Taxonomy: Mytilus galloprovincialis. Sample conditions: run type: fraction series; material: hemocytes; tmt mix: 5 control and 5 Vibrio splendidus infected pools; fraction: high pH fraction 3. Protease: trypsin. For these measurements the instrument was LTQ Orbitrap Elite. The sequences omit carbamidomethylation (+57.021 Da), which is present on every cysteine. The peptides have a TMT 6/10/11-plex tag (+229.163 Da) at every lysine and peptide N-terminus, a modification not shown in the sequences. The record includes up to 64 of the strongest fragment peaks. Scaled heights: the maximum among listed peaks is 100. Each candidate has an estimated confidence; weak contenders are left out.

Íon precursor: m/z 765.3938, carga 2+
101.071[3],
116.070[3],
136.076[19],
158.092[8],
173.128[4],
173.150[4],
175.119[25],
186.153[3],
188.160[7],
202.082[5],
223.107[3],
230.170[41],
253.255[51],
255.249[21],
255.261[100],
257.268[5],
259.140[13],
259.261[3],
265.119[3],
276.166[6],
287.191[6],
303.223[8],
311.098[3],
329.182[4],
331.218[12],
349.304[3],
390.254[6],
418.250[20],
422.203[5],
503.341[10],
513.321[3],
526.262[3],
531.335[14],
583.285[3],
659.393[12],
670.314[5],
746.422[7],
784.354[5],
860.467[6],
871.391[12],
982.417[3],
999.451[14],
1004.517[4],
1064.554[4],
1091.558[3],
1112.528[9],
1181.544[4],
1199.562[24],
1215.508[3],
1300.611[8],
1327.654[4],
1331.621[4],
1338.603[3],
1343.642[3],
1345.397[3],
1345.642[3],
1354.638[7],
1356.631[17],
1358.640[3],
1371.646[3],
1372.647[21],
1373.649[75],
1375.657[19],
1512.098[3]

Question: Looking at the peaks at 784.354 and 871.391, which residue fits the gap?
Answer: The separation is 87.037, consistent with serine (S) at residue mass 87.032.

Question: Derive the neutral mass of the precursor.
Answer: First m/z − 1.00728, then × 2: 1528.773 Da.

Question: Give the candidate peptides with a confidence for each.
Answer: TSIQSNSGSYTR
Probability: 0.99

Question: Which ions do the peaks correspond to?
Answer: 175.12 [y1 +R], 276.17 [y2 +T], 526.26 [y4 +SY], 583.29 [y5 +G], 670.31 [y6 +S], 784.35 [y7 +N], 871.39 [y8 +S], 999.45 [y9 +Q], 1112.53 [y10 +I], 1199.56 [y11 +S], 331.22 [b1 +T], 418.25 [b2 +S], 531.34 [b3 +I], 659.39 [b4 +Q], 746.42 [b5 +S], 860.47 [b6 +N], 1004.52 [b8 +SG], 1091.56 [b9 +S], 158.09 [y1-NH3], 259.14 [y2-NH3], 422.20 [y3-NH3], 982.42 [y9-NH3], 1181.54 [y11-H2O], 513.32 [b3-H2O], 303.22 [a1], 390.25 [a2], 503.34 [a3], 329.18 [int. SIQ], 101.07 [imm. Q], 136.08 [imm. Y], 230.17 [tag ion]

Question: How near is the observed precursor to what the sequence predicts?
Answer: Referenced to the computed m/z of 765.3915, the error is +3.0 ppm.